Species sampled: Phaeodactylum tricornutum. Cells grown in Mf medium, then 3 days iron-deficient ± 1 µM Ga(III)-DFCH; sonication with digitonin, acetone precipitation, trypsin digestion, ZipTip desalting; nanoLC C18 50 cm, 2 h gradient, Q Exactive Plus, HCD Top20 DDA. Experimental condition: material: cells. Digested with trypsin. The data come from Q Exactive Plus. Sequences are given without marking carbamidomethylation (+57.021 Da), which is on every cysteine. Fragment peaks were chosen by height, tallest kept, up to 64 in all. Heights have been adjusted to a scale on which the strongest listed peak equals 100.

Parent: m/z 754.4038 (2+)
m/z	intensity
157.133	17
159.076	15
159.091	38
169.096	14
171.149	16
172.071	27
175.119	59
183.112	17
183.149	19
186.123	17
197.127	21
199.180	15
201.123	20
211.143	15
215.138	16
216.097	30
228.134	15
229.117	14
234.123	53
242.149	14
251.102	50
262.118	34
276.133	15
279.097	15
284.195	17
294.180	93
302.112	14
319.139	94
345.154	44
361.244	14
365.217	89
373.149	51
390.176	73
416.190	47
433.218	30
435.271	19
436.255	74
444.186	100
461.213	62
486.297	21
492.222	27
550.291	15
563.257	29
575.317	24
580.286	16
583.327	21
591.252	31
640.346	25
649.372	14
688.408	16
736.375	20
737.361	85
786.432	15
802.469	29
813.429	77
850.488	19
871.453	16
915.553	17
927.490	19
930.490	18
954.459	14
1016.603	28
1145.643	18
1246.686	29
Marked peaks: 361.244 y3, 802.469 y7, 915.553 y8, 1016.603 y9, 1145.643 y10, 1246.686 y11, 262.118 b2, 345.154 b3-H2O, 234.123 a2
Candidates, best first:
1. NFTETIEAQITLK - 90%
PTMs: none | Precursor mass error: +0.0 ppm | Backbone bonds with an ion: 6 of 12 | Source protein: Ribosomal protein (PTTT1_LOCUS25626, A0A8J9X2Z5) | Residues: 38-50 | Organism: Phaeodactylum tricornutum | Precursor neutral mass: 1506.793 Da